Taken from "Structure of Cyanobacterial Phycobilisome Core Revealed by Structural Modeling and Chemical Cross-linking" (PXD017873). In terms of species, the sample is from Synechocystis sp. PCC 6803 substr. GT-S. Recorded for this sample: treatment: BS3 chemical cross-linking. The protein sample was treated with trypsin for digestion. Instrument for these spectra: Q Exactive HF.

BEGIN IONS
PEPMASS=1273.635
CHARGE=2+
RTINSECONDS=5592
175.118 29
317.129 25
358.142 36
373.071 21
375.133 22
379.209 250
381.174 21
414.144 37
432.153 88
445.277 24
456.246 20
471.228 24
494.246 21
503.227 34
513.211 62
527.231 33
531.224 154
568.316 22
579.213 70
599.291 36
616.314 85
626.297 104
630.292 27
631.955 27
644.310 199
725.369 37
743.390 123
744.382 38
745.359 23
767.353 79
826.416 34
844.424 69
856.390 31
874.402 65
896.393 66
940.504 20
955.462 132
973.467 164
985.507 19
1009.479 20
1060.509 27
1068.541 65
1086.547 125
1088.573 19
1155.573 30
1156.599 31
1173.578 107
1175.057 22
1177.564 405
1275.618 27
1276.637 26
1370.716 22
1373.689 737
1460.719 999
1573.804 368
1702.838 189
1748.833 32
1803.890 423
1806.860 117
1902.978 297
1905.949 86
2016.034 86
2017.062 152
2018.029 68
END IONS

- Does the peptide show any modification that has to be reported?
  Modifications to report: none.

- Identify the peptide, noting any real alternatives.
  1. GMGADVIVTEISPVPAIEAAMDGFR | 0.99

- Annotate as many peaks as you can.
  175.118 y1 +R; 379.209 y3 +GF; 767.353 y7; 896.393 y8 +E; 1009.479 y9 +I; 1177.564 y11 +PA; 1276.637 y12 +V; 1373.689 y13 +P; 1460.719 y14 +S; 1573.804 y15 +I; 1702.838 y16 +E; 1803.890 y17 +T; 1902.978 y18 +V; 2016.034 y19 +I; 317.129 b4; 432.153 b5 +D; 531.224 b6 +V; 644.310 b7 +I; 844.424 b9 +VT; 973.467 b10 +E; 1086.547 b11 +I; 1173.578 b12 +S; 414.144 b5-H2O; 513.211 b6-H2O; 626.297 b7-H2O; 725.369 b8-H2O; 826.416 b9-H2O; 955.462 b10-H2O; 1068.541 b11-H2O; 1155.573 b12-H2O; 503.227 a6; 616.314 a7; 375.133 MGAD internal

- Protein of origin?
  Adenosylhomocysteinase (ahcY, P74008), residues 235 to 259.